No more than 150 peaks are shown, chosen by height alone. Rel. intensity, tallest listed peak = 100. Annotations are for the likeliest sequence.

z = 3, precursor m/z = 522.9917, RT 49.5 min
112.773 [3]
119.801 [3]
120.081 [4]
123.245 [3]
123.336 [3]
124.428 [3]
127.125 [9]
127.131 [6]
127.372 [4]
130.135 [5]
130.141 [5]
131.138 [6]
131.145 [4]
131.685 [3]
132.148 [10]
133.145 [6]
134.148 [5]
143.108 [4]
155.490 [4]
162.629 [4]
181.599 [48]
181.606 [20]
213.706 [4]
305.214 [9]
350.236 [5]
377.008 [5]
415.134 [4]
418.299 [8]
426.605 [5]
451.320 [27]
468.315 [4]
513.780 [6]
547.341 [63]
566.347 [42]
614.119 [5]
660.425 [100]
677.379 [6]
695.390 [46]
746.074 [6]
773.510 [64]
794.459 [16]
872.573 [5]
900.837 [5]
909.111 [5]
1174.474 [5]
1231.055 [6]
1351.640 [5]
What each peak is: y1 +K[TMTpro] = 451.320; y2 +D = 566.347; y3 +E = 695.390; y4 +V = 794.459; b1 +[TMTpro]-L = 418.299; b2 +E = 547.341; b3 +I = 660.425; b4 +L = 773.510; b5 +V = 872.573; y3-H2O = 677.379; tag ion = 305.214; tag reporter = 127.125; tag reporter = 127.131; tag reporter = 130.135; tag reporter = 130.141; tag reporter = 131.138; tag reporter = 131.145; tag reporter = 132.148; tag reporter = 133.145; tag reporter = 134.148
Hits:
#1 [TMTpro]-LEILVEDK[TMTpro] - 99%
Monoisotopic mass: 1565.9526 Da | Intensity explained: 71% | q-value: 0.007 | Taxon: Mus musculus | Neutral mass: 1565.953 Da | Stretches of unproven order: none

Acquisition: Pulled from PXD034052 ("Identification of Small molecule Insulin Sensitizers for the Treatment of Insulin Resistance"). Material from Mus musculus was analysed. Sample conditions: multiplex: pooled TMTpro-16plex channels of mixed experimental conditions. Enzyme used for proteolysis: trypsin. Data were collected with HCD fragmentation on Orbitrap Eclipse.